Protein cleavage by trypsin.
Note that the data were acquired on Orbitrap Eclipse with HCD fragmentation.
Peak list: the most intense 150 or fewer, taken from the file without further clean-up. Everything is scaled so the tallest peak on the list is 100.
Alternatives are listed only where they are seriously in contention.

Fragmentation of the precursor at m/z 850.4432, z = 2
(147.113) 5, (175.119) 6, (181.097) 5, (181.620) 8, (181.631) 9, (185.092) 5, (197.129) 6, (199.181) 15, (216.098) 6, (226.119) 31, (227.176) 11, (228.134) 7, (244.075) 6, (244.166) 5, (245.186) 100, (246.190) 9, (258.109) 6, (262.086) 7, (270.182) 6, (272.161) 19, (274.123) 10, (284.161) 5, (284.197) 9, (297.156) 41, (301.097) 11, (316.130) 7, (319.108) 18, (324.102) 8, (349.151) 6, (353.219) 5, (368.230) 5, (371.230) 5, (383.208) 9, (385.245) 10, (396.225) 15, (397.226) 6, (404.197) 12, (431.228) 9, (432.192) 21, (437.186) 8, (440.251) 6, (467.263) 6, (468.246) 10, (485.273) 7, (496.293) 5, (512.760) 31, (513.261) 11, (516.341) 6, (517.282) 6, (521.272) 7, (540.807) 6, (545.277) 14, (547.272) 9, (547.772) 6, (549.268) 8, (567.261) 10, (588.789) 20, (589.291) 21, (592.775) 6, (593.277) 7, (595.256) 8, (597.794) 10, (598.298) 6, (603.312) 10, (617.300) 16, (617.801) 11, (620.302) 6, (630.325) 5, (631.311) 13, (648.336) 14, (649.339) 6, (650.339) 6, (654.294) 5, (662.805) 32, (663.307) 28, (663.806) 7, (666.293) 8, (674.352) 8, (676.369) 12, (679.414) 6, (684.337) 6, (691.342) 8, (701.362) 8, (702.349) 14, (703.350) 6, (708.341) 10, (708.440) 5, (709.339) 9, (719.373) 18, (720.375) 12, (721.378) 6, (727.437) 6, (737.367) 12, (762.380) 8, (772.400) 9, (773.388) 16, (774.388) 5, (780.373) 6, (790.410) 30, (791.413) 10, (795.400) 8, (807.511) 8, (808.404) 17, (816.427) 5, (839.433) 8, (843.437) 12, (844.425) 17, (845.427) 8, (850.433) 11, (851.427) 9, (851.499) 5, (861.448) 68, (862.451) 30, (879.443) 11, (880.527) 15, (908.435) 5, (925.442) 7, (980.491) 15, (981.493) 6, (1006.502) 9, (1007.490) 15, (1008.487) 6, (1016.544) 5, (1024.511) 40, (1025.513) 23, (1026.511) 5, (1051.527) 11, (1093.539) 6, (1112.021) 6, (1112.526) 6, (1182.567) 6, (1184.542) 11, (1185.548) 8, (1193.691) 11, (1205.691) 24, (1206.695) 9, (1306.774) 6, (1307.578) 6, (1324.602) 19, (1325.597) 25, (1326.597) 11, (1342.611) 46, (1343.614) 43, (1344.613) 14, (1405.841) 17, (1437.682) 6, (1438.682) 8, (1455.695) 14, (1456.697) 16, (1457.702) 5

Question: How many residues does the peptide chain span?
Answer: Residues: 16.

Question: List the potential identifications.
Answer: VGLTNYAAAYC(+57.02)TGLLL
Probability: 98%

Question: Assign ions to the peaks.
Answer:
* 216.10 = TN internal
* 227.18 = y2-H2O
* 244.08 = C(+57.02)T-H2O internal
* 245.19 = y2
* 246.19 = y2 iso1
* 262.09 = C(+57.02)T internal
* 270.18 = b3
* 272.16 = GLT internal
* 284.20 = GLL internal
* 301.10 = C(+57.02)TG-H2O internal
* 319.11 = C(+57.02)TG internal
* 324.10 = YC(+57.02) internal
* 349.15 = NYA internal
* 353.22 = b4-H2O
* 371.23 = b4
* 385.25 = TGLL internal
* 432.19 = C(+57.02)TGL internal
* 467.26 = b5-H2O
* 468.25 = b5-NH3
* 485.27 = b5
* 516.34 = y5
* 630.33 = b6-H2O
* 631.31 = b6-NH3
* 648.34 = b6
* 649.34 = b6 iso1
* 676.37 = y6
* 701.36 = b7-H2O
* 702.35 = b7-NH3
* 703.35 = b7-NH3 iso1
* 719.37 = b7
* 720.38 = b7 iso1
* 721.38 = b7 iso2
* 772.40 = b8-H2O
* 773.39 = b8-NH3
* 774.39 = b8-NH3 iso1
* 790.41 = b8
* 791.41 = b8 iso1
* 839.43 = y7
* 843.44 = b9-H2O
* 844.43 = b9-NH3
* 845.43 = b9-NH3 iso1
* 861.45 = b9
* 862.45 = b9 iso1
* 1006.50 = b10-H2O
* 1007.49 = b10-NH3
* 1008.49 = b10-NH3 iso1
* 1024.51 = b10
* 1025.51 = b10 iso1
* 1026.51 = b10 iso2
* 1184.54 = b11
* 1185.55 = b11 iso1
* 1324.60 = b13-H2O
* 1325.60 = b13-H2O iso1
* 1326.60 = b13-H2O iso2
* 1342.61 = b13
* 1343.61 = b13 iso1
* 1344.61 = b13 iso2
* 1437.68 = b14-H2O
* 1438.68 = b14-NH3
* 1455.70 = b14
* 1456.70 = b14 iso1
* 1457.70 = b14 iso2

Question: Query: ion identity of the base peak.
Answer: At m/z 245.186: y2, corresponding to the last 2 residues (LL), charge 1+.